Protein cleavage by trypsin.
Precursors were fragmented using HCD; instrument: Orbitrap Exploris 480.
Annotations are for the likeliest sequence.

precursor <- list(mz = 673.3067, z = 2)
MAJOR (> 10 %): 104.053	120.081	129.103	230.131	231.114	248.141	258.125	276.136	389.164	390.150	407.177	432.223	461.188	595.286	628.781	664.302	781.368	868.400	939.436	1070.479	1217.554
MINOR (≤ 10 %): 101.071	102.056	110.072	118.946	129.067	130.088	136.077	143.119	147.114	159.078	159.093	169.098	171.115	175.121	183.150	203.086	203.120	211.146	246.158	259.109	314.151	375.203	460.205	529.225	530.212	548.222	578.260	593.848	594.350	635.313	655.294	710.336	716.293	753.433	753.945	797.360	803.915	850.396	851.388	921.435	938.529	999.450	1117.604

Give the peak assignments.
246.158 [y2], 375.203 [y3], 432.223 [y4], 595.286 [y5], 781.368 [y6], 868.400 [y7], 939.436 [y8], 1070.479 [y9], 1217.554 [y10], 276.136 [b2], 407.177 [b3], 628.781 [b10^2], 578.260 [y5-NH3], 850.396 [y7-H2O], 921.435 [y8-H2O], 258.125 [b2-H2O], 259.109 [b2-NH3], 389.164 [b3-H2O], 390.150 [b3-NH3], 460.205 [b4-H2O], 461.188 [b4-NH3], 548.222 [b5-NH3], 101.071 [a1], 248.141 [a2], 664.302 [precursor-H2O^2], 159.078 [int AS], 203.086 [int MA], 102.056 [Imm-E], 104.053 [Imm-M], 120.081 [Imm-F], 136.077 [Imm-Y], 159.093 [Imm-W]

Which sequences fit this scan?
1. QFMASWYGERA | 0.99

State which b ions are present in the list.
b2, b3 and b10.

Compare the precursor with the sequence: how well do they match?
Against the calculated m/z of 673.3033, the error is +5.0 ppm.

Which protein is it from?
dTDP-glucose 4,6-dehydratase (rfbB, A0A4P6HLP5, Solidesulfovibrio carbinolicus), residues 330 to 340.

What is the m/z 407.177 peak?
m/z: 407.177 | Ion: b3 | Description: the first 3 residues (QFM), charge 1+